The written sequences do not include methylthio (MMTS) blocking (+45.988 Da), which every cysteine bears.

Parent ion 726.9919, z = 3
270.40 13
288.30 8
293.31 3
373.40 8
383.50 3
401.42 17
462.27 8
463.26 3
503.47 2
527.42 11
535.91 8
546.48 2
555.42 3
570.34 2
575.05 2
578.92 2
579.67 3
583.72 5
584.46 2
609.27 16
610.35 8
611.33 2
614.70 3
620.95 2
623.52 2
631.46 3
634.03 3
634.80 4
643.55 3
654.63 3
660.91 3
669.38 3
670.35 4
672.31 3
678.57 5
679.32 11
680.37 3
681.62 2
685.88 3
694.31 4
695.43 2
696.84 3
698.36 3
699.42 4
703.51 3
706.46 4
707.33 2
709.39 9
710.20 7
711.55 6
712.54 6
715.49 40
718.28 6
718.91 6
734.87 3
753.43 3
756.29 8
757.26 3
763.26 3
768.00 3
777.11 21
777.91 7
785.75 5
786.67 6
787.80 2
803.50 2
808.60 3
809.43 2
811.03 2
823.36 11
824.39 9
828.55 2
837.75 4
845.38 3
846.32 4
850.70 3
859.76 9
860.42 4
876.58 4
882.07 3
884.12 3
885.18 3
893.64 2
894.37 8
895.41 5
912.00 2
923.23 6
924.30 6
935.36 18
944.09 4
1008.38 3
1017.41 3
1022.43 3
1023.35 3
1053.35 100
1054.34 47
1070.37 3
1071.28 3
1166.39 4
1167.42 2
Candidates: {"YETGNEDNFSQATLFWEK": "near certain, 99%"}
Modifications: none | Precursor mass error: -0.1 ppm | Bonds covered: 8 of 17 | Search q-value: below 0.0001 | Source protein: Catalase (BEMITA_LOCUS2859, A0A9P0F0B0) | Protein's organism: Bemisia tabaci | Residues the ladder does not order: Y1-E6, D7-N8, T13-L14, W16-K18
Assigned peaks:
y4 609.27
y6 823.36
y7 894.37
y8 1022.43
b6 694.31
b8 923.23
b9 1070.37
b15++ 859.76
b14-H2O++ 777.11
y16-NH3++ or y16-H2O++ 935.36
y4 iso1 610.35
y7 iso1 895.41

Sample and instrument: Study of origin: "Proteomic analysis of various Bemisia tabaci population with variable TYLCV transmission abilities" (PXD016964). Sample origin: Bemisia tabaci. Sample details: material: whole adult insects; medium: cotton seedlings. Peptides were generated by digestion with trypsin. The mass spectrometer used for acquisition was LTQ Orbitrap Velos. Low-resolution MS/MS; allow 0.5 m/z on fragment masses.